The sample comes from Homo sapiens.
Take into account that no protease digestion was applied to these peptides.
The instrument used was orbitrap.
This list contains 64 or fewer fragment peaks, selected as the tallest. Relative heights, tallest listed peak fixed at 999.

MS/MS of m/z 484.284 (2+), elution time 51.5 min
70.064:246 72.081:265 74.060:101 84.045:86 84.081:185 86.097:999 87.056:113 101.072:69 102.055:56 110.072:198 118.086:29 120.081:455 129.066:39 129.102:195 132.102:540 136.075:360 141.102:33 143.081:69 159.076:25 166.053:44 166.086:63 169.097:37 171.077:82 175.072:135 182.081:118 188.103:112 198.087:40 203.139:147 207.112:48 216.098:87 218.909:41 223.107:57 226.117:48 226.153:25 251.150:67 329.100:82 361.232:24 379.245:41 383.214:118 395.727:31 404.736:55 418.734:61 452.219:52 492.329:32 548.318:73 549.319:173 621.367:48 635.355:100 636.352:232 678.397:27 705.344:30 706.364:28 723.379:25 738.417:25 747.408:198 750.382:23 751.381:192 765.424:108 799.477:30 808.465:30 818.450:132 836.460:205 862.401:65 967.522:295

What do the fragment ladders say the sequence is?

Precursor record: m/z 484.284 | charge 2+ | neutral mass 966.553 Da.

b series read N-terminus first; origin at a proton (1.007):
b(n) 379.245: +378.238 = a gap (residues unknown)
b(n) 492.329: +113.084 = L/I
b(n) 621.367: +129.038 = E
b(n) 678.397: +57.030 = G
b(n) 765.424: +87.027 = S
b(n) 836.460: +71.036 = A
Remaining mass between the last b ion and MH+ - H2O: 113.09 = L/I

These singly charged ions give only part of the sequence: [378.238 Da]LEGSAL. Each L may be isoleucine.

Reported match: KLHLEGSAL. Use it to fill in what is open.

378.238 = KLH (calculated 378.238)
Total: 966.550 Da calculated, 966.553 Da from the precursor.

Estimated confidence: firm, 99%
Peak identities: 84.045: immonium E-H2O, 84.081: immonium K-NH3, 86.097: immonium L/I, 102.055: immonium E, 110.072: immonium H, 132.102: y1, 198.087: internal GSA-H2O, 203.139: y2, 216.098: internal GSA, 361.232: b3-H2O, 379.245: b3, 383.214: b7++, 418.734: b8++, 492.329: b4, 621.367: b5, 678.397: b6, 747.408: b7-H2O, 765.424: b7, 808.465: a8, 818.450: b8-H2O, 836.460: b8